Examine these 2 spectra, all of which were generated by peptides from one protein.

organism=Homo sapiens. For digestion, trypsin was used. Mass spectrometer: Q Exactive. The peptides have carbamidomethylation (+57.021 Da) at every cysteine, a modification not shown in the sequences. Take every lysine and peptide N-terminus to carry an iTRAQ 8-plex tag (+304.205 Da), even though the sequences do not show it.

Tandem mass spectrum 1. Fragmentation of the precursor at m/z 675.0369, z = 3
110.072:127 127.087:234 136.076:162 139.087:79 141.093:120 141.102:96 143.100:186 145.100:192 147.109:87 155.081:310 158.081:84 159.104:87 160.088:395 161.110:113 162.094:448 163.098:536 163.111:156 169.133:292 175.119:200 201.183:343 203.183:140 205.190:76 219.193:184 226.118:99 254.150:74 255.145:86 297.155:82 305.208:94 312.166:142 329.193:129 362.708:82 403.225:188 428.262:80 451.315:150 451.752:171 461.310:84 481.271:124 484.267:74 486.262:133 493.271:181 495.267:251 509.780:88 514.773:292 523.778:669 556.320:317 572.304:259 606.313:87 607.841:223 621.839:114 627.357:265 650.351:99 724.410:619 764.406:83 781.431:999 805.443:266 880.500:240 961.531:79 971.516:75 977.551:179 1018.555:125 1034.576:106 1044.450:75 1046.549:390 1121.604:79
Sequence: RGETGPSGPVGPAGAVGPR (very high, 99%)
Marked peaks:
internal-GP-CO 127.09
internal-GP 155.08
y1 175.12
internal-GPA 226.12
internal-GPV 254.15
y2-NH3 255.15
internal-PAGA 297.16
y3-NH3 312.17
y3 329.19
y8 2+ 362.71
b5 2+ 403.23
y4 428.26
b6 2+ 451.75
b1 461.31
b7-H2O 2+ 486.26
b7 2+ 495.27
b8-H2O 2+ 514.77
b8 2+ 523.78
y6 556.32
b9 2+ 572.30
b10 2+ 621.84
y7 627.36
b11 2+ 650.35
y8 724.41
y9-NH3 764.41
y9 781.43
b5 805.44
y10 880.50
b7-H2O 971.52
y11 977.55
a8 1018.56
y12 1034.58
b8 1046.55
y13 1121.60

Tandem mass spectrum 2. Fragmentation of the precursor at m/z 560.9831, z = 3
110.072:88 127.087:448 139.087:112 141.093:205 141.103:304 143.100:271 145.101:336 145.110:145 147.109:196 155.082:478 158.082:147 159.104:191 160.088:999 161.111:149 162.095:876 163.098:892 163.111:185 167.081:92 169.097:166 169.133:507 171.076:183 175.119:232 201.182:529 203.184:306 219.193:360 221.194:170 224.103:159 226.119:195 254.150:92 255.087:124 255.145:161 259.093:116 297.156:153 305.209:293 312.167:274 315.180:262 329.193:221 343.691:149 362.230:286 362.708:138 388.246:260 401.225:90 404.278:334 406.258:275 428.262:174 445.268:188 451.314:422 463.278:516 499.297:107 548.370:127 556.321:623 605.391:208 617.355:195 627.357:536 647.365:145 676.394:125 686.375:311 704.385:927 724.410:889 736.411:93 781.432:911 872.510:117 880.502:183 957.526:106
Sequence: TGPSGPVGPAGAVGPR (very high, 99%)
Marked peaks:
y1 175.12
internal-GPA 226.12
internal-GPV 254.15
y2-NH3 255.15
internal-PAGA 297.16
y3-NH3 312.17
y3 329.19
y8 2+ 362.71
b1 406.26
y4 428.26
b2-H2O 445.27
b2 463.28
y5 499.30
y6 556.32
y7 627.36
b4 647.37
a5 676.39
b5-H2O 686.38
b5 704.39
y8 724.41
y9 781.43
y10 880.50
b8 957.53

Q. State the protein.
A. Collagen alpha-2(I) chain (COL1A2, P08123).

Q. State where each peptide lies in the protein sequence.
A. RGETGPSGPVGPAGAVGPR (978-996), TGPSGPVGPAGAVGPR (981-996).

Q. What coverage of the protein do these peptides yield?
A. 19 of 1366 residues; coverage 1%.